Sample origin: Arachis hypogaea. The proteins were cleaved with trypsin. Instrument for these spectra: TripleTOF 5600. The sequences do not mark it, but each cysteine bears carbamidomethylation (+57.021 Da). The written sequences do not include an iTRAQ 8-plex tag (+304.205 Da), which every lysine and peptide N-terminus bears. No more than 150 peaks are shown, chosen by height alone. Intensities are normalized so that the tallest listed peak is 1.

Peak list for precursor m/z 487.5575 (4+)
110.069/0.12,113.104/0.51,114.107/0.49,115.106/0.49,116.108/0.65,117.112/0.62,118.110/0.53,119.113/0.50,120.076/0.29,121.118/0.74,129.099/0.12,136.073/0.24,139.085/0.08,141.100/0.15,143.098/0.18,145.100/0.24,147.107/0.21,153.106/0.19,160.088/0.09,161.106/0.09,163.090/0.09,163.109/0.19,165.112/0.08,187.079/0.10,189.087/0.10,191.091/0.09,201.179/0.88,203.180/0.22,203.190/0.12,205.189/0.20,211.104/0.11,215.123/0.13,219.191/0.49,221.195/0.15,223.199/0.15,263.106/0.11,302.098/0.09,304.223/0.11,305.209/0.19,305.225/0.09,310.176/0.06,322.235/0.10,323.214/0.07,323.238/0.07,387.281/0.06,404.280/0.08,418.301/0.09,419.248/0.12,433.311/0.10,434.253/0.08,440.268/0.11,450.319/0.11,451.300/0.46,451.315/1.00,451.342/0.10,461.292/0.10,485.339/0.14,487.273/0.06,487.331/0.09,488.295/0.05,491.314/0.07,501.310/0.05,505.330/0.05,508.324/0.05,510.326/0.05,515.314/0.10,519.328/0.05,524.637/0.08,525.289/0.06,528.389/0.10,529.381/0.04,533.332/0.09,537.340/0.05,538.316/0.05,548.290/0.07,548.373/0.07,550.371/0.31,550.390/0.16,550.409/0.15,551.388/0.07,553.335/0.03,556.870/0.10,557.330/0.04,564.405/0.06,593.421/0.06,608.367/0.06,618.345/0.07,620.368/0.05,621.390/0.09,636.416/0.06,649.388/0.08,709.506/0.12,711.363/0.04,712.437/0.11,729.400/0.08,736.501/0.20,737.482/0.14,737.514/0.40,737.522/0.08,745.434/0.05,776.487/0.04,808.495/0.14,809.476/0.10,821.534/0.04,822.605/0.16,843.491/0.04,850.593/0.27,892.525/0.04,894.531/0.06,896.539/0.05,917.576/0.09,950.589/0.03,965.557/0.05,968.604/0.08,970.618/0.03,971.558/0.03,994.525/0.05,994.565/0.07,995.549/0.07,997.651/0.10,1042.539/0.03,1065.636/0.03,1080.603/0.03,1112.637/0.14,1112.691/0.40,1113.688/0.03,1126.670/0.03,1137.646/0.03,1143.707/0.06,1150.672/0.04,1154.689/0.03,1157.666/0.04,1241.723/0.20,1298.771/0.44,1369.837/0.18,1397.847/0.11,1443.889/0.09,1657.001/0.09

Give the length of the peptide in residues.
9 residues.

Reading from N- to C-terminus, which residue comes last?
Lysine, written K.

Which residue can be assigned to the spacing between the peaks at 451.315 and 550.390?
Observed difference: 99.075. Matching residue: valine (V). Residue mass: 99.068.

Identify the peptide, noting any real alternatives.
KLFDEGVVK - 99%

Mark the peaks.
y1 (451.315), tag reporter (121.118), tag reporter (116.108), tag reporter (117.112), tag reporter (118.110), tag reporter (113.104), tag reporter (119.113), tag reporter (115.106), tag reporter (114.107), b6 (1298.771), b1 (737.514), b4 (1112.691), b2 (850.593), b5 (1241.723), a7 (1369.837), a2 (822.605), y2 (550.390), a1 (709.506), b7 (1397.847), b3 (997.651), int DEG (302.098), y2 isotope (551.388), y7-NH3 (1080.603), b4 isotope (1113.688)

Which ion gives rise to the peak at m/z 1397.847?
m/z 1397.847 is identified as b7, representing the first 7 residues (KLFDEGV), charge 1+.

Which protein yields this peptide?
NADP-dependent oxidoreductase domain-containing protein (Ahy_A02g007102, A0A445EBL3), residues 65 to 73; the same sequence is also encoded elsewhere (other genes: 1).

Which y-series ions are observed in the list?
y1 and y2.

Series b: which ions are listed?
b1, b2, b3, b4, b5, b6 and b7.